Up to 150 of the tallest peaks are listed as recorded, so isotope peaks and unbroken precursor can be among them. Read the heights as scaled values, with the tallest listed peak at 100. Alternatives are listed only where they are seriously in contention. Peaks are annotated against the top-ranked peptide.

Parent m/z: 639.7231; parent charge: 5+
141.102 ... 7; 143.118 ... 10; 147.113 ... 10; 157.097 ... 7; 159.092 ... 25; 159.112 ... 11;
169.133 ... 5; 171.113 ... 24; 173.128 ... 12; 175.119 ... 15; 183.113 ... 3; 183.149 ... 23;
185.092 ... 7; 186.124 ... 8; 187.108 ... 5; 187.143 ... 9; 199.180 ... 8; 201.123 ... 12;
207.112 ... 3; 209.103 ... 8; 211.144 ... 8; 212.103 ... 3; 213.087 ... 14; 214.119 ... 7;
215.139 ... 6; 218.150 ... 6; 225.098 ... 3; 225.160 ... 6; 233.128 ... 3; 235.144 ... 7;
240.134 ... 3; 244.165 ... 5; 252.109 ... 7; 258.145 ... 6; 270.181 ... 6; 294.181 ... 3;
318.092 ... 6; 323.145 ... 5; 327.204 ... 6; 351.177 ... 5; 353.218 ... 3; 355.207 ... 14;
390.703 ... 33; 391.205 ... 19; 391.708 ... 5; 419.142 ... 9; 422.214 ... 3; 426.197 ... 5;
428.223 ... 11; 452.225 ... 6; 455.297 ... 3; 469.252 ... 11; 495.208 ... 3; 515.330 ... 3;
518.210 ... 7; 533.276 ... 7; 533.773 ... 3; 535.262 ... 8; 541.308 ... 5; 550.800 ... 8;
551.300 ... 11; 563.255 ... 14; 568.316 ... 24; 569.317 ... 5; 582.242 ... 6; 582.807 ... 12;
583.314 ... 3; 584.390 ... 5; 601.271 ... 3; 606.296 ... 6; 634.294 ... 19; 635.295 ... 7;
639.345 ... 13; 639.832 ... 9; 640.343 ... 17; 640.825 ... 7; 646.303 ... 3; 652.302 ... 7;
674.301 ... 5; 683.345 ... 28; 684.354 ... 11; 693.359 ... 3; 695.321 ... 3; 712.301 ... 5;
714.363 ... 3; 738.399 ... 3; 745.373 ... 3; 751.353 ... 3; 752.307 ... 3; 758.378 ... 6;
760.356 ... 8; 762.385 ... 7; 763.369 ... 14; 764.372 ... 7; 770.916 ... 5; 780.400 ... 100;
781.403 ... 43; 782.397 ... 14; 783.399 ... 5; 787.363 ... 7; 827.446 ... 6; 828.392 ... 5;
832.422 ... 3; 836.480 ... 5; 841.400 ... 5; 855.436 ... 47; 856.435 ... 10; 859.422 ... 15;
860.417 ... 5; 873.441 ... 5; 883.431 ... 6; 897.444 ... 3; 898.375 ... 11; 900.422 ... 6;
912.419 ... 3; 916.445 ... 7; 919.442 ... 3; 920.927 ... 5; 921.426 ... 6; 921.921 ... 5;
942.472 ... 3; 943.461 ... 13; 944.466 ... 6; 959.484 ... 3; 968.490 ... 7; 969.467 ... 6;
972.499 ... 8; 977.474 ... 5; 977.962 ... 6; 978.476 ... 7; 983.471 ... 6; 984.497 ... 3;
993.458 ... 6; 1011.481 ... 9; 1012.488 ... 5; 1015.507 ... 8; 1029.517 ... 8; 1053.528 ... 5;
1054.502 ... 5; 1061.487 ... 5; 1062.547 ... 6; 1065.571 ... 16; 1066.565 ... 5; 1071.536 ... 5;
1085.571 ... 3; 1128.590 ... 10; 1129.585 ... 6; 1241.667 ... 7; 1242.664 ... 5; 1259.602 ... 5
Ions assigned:
147.11  y1
218.15  y2
355.21  y3
469.25  y4
568.32  y5
683.35  y6
780.40  y7
390.70  y7^2
943.46  y8
1071.54  y9
1259.60  y11
920.93  y16^2
977.47  y17^2
171.11  b2
270.18  b3
1029.52  b10
1128.59  b11
1241.67  b12
770.92  b14^2
968.49  b18^2
1062.55  b20^2
201.12  y2-17
452.23  y4-17
551.30  y5-17
762.39  y7-18
763.37  y7-17
1053.53  y9-18
1054.50  y9-17
912.42  y16-17^2
353.22  b4-18
959.48  b18-18^2
143.12  a2
157.10  int(GV)
185.09  int(PD-28)
186.12  int(NV-28)
209.10  int(HA)
213.09  int(PD)
214.12  int(NV)
225.10  int(HS)
240.13  int(GVT-18)
252.11  int(NH)
258.15  int(GVT)
318.09  int(SDD)
323.15  int(NHA)
327.20  int(NVI)
351.18  int(VNH)
419.14  int(TSDD)
422.21  int(VNHA)
426.20  int(PDVN)
455.30  int(KNVI)
495.21  int(WGNH)
563.26  int(PDVNH)
634.29  int(PDVNHA)
159.09  immonium W
391.21  y7^2 isotope
391.71  y7^2 2nd isotope
569.32  y5 isotope
635.30  int(PDVNHA) isotope
684.35  y6 isotope
764.37  y7-17 isotope
781.40  y7 isotope
921.43  y16^2 isotope
921.92  y16^2 2nd isotope
944.47  y8 isotope
1129.59  b11 isotope
1242.66  b12 isotope
Sequence: LGVTSDDVKNVIIWGNHSSTQYPDVNHAK
Match confidence: very high, 99%
Formula: C140H216N40O46
Share of listed intensity explained: 55%
Order not shown by the fragments: L1-G2, T4-N10, G15-S18, S19-T20

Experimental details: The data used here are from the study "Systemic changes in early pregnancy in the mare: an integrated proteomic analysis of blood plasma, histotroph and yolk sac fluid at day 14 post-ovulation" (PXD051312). Species sampled: Equus caballus. Digestion enzyme: trypsin. Fragmentation technique: HCD.